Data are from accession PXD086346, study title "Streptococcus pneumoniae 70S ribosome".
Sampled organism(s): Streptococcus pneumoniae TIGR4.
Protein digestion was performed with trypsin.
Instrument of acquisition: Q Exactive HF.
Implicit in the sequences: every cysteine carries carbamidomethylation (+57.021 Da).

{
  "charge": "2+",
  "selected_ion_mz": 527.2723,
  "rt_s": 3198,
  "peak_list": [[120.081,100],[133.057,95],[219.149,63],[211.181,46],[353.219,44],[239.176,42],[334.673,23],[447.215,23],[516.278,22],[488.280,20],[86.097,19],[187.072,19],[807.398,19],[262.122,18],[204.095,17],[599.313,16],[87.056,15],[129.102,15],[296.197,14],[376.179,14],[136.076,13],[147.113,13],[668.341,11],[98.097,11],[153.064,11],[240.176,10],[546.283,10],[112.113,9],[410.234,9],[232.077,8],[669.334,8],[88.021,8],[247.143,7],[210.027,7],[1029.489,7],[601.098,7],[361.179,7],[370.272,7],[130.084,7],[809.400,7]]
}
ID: VFGGFVANDK
ID confidence: 99%
Modifications: none
Formula: C49H72N12O14
Monoisotopic mass: 1052.5291 Da
Explained intensity: 35%
Cleavages seen: 6 of 9
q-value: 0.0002
From protein: Sugar ABC transporter, ATP-binding protein (SP_0846, A0A0H2UPF8)
Residues: 15-24
Species: Streptococcus pneumoniae
Measured neutral mass: 1052.530 Da
Order taken from the database: V1-F2, N8-D9
Peak annotations:
87.056	imm(N)
120.081	imm(F)
129.102	y1-H2O
130.084	y1-NH3
147.113	y1
219.149	a2
247.143	b2
361.179	b4
376.179	y3
447.215	y4
546.283	y5
807.398	y8